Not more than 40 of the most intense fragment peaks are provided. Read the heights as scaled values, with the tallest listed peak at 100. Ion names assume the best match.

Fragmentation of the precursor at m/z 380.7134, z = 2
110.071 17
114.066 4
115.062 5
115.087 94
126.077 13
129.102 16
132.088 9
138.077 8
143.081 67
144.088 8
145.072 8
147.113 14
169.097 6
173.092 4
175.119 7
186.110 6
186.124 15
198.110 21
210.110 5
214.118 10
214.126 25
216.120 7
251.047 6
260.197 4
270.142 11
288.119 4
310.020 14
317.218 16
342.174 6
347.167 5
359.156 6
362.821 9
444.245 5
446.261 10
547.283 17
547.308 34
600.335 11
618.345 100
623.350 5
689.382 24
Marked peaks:
mz,ion
147.113,y(1) +K
260.197,y(2) +L
317.218,y(3) +G
446.261,y(4) +E
547.308,y(5) +T
618.345,y(6) +A
689.382,y(7) +A
143.081,b(2) +AA
214.118,b(3) +A
129.102,y(1)-18
600.335,y(6)-18
115.087,a(2)
186.124,a(3)
173.092,int. AT
288.119,int. TEG
359.156,int. ATEG
Best hit: AAATEGLK, 99%
Mass error: -0.6 ppm
From protein: Slr1854 protein (slr1854, P73605)
Protein positions: 113-120
Protein's organism: Synechocystis sp.

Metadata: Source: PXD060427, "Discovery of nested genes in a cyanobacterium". The sample was obtained from Synechocystis sp. PCC 6803. The sample: strain: PCC 6803 wild type; material: cells; genotype: wild type carrying rhamnose-inducible FLAG-tagged protein plasmid; medium: CD medium, high-density cultivation; time: 24 h after rhamnose induction; extract: anti-FLAG co-immunoprecipitation eluate. enzyme=trypsin. Which instrument? Q Exactive HF. Fragment peaks have been charge-reduced to 1+ wherever their charge could be determined.